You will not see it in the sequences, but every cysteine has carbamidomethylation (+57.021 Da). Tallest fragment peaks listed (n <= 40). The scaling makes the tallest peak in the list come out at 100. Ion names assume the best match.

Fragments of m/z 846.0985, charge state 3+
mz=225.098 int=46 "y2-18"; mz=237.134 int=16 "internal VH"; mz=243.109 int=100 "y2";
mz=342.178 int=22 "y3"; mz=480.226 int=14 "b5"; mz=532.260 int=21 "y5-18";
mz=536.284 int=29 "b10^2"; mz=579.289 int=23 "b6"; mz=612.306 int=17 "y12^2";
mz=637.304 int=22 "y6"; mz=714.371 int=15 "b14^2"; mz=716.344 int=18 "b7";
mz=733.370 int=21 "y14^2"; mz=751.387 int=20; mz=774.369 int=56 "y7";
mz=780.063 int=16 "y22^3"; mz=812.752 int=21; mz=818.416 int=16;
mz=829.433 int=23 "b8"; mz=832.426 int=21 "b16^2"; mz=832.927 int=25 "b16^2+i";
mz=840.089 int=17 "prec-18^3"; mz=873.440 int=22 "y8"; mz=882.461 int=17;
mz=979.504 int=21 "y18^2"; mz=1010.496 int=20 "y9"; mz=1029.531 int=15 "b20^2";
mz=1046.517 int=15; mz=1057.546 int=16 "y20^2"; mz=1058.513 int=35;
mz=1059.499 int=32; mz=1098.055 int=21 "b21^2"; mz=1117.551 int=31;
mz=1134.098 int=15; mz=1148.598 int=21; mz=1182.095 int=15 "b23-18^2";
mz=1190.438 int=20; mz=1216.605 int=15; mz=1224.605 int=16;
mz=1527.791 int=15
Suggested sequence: TPSHGVHLIEIEGGVHVHSAHVSH - near certain, 99%
PTMs: none
Formula: C111H170N36O33
Error: +0.2 ppm
Intensity explained: 69%
Cleavages seen: 16 of 23
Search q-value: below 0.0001
Measured neutral mass: 2535.274 Da
Stretches of unproven order: T1-P2, S3-H4, I9-E10, I11-E12, S19-A20, S23-H24

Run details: Digestion protease: trypsin. Tandem mass spectra were obtained by HCD.